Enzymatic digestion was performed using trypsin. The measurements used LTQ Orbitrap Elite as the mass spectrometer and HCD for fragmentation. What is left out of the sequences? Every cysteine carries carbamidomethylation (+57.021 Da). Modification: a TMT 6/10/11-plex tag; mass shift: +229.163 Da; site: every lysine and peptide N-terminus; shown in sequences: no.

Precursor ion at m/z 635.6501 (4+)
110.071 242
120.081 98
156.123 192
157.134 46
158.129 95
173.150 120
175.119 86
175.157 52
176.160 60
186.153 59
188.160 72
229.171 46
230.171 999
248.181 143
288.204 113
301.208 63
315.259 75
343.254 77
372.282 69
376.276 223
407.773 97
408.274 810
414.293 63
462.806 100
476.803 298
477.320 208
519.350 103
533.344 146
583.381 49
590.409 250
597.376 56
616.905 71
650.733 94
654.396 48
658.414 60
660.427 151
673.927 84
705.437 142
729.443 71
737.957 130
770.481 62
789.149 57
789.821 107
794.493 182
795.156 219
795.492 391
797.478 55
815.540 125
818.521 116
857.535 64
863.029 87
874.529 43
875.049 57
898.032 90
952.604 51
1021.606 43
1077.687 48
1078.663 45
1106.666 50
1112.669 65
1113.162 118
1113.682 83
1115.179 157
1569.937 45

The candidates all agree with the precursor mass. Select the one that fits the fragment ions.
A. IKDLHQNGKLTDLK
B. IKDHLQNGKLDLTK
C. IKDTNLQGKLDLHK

Selected: B, IKDHLQNGKLDLTK. Matched fragment ions of the b and y series: 13 for A, 19 for B and 5 for C.

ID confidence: high
Fragment ions:
- 110.071: Imm-H
- 230.171: intact tag
- 315.259: a1
- 343.254: b1
- 376.276: y1
- 408.274: b3²⁺
- 476.803: b4²⁺
- 477.320: y2
- 533.344: b5²⁺
- 590.409: y3
- 597.376: b6²⁺
- 616.905: y7²⁺
- 650.733: b11³⁺
- 654.396: b7²⁺
- 673.927: y8²⁺
- 705.437: y4
- 729.443: y9-NH3²⁺
- 737.957: y9²⁺
- 794.493: y10²⁺
- 815.540: b3
- 818.521: y5
- 863.029: y11²⁺
- 952.604: b4